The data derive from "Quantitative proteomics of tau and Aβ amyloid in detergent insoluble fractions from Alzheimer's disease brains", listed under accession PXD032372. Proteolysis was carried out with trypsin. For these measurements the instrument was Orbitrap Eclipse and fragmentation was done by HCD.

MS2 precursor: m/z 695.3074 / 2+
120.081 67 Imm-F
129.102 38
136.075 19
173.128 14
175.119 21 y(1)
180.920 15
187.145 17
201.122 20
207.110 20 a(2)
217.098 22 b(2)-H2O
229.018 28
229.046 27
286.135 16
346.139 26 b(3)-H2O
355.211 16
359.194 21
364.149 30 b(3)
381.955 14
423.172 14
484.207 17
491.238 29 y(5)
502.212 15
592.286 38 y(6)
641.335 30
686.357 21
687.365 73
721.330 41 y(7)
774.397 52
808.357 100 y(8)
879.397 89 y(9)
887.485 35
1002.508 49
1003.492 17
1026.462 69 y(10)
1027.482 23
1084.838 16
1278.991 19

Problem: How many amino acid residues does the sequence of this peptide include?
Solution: 13 residues.

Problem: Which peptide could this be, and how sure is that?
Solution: FSEFASETGMAGR
P(correct): 99%

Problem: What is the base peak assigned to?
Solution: m/z 808.357 is assigned as y(8), that is, the last 8 residues (SETGMAGR), charge 1+.

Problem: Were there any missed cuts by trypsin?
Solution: Missed sites: 0.